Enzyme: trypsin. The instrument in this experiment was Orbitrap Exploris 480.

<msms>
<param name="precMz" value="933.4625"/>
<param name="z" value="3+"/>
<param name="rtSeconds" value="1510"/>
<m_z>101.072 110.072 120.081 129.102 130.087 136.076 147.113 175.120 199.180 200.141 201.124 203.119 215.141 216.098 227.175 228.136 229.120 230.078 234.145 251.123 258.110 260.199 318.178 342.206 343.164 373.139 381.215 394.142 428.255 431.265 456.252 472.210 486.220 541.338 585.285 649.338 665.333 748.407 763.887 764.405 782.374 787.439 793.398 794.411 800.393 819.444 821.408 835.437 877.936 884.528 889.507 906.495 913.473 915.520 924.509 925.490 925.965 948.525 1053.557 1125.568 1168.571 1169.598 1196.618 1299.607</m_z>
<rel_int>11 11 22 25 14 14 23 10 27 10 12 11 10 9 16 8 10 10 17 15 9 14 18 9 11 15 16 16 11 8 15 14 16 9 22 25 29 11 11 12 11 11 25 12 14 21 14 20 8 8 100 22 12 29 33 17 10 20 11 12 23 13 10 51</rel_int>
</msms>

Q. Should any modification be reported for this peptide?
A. Yes, it carries oxidation on M21.

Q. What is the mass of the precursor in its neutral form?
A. Subtract 1.00728 from the m/z and multiply the result by 3: 2797.366 Da.

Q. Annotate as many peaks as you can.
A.
| m/z | ion |
|---|---|
| 147.113 | y1 +K |
| 318.178 | y3 +NG |
| 431.265 | y4 +I |
| 665.333 | y6 +SM(+15.99) |
| 764.405 | y7 +V |
| 835.437 | y8 +A |
| 948.525 | y9 +L |
| 229.120 | b2 +ID |
| 486.220 | b4 +EQ |
| 585.285 | b5 +V |
| 800.393 | b7 +SQ |
| 913.473 | b8 +I |
| 129.102 | y1-H2O |
| 130.087 | y1-NH3 |
| 884.528 | y9-CH4SO |
| 782.374 | b7-H2O |
| 201.124 | a2 |
| 373.139 | int(DEQ) |
| 428.255 | int(VSQI) |
| 472.210 | int(DEQV) |
| 101.072 | immonium Q |
| 136.076 | immonium Y |

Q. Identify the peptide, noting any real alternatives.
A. IDEQVSQISYNSQMNILAVSM(+15.99)INGK [very likely, 95%]

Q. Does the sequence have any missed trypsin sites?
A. None were missed.

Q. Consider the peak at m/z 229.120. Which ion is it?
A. m/z: 229.120 | Ion: b2 | Description: the first 2 residues (ID), charge 1+

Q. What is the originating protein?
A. DNA polymerase alpha-binding protein (CTF4, Q01454), residues 135 to 159.

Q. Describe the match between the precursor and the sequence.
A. The computed m/z is 933.4615; the error is therefore +1.1 ppm.